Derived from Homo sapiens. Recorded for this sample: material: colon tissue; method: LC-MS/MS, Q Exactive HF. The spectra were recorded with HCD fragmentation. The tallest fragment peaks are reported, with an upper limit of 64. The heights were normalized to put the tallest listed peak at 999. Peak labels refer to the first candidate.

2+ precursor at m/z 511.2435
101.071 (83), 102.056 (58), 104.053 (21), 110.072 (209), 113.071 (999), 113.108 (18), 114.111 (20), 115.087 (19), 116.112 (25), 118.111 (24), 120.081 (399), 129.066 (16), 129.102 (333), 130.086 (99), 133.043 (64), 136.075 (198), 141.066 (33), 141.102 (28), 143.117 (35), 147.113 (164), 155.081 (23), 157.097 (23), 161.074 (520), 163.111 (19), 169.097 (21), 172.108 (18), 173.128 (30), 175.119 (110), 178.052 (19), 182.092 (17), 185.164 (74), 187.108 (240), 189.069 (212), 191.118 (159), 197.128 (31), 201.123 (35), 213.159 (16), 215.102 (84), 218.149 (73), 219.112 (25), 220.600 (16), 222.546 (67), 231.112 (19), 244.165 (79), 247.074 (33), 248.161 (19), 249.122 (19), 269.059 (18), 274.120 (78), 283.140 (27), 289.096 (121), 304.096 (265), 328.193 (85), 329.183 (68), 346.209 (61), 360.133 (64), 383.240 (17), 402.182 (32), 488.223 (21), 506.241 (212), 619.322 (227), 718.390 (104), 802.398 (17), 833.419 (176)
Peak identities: 147.113 -> y1; 218.149 -> y2; 346.209 -> y3; 506.241 -> y4; 619.322 -> y5; 718.390 -> y6; 833.419 -> y7; 189.069 -> b2; 304.096 -> b3; 129.102 -> y1-H2O; 130.086 -> y1-NH3; 201.123 -> y2-NH3; 329.183 -> y3-NH3; 161.074 -> a2; 360.133 -> internal-C(cam)QA; 402.182 -> internal-LC(cam)Q; 101.071 -> imm Q; 104.053 -> imm M; 133.043 -> imm C(cam)
Peptide call: GMDVLC(cam)QAK (99%)
Mods: carbamidomethylation on C6
Explained intensity: 44%
Bonds covered: 7 of 8
Observed mass: 1020.472 Da